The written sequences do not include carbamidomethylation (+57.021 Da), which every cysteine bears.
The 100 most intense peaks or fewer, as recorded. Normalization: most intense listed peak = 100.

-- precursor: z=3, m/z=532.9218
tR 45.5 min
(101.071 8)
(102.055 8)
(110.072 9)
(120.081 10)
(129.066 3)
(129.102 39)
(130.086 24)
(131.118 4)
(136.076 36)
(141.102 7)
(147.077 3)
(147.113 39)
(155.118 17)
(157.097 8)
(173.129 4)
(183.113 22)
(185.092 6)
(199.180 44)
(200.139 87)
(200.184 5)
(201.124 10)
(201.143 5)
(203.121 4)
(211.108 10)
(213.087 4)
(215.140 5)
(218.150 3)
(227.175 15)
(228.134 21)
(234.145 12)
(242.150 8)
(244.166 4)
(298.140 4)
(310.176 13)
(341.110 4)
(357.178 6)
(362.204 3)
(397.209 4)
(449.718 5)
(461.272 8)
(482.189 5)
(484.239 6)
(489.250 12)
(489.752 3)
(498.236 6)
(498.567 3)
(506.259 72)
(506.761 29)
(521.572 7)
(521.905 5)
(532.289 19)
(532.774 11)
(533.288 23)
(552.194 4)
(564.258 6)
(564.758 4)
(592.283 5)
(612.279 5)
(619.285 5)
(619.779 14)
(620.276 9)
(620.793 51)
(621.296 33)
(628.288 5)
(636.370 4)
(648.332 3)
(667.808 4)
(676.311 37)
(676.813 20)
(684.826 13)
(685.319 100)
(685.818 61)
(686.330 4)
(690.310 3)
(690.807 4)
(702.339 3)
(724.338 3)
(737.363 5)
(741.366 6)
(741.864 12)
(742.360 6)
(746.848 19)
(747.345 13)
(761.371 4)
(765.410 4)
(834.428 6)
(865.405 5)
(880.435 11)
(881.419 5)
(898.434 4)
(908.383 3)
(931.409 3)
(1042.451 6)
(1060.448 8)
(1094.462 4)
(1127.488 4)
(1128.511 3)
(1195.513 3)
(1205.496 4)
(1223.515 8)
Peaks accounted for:
147.11,y1
310.18,y2
397.21,y3
484.24,y4
898.43,y7
449.72,y7 2+
506.26,y8 2+
592.28,y10 2+
620.79,y11 2+
685.32,y12 2+
741.86,y13 2+
228.13,b2
357.18,b3
129.10,y1-H2O
130.09,y1-NH3
147.08,y2-NH3 2+
298.14,y5-H2O 2+
612.28,y11-NH3 2+
676.31,y12-H2O 2+
211.11,b2-NH3
200.14,a2
102.06,imm(E)
136.08,imm(Y)
201.14,a2 isotope
506.76,y8 2+ isotope
621.30,y11 2+ isotope
676.81,y12-H2O 2+ isotope
685.82,y12 2+ isotope
742.36,y13 2+ isotope
Leading candidate: NLEGGDIREESSYK
Certainty: 99%
PTMs: none; Theoretical neutral mass: 1595.7427 Da; Precursor error: +0.5 ppm; Cleavage: one end was not made by the enzyme; Order not fixed by the main ion series: G5-D6, R8-E10

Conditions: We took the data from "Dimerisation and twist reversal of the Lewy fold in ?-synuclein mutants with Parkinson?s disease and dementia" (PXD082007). The origin of the sample is Homo sapiens. The sample: material: brain; extract: sarkosyl-insoluble fraction; method: label-free LC-MS/MS, Q Exactive Plus. Digestion: trypsin. The method of fragmentation was HCD.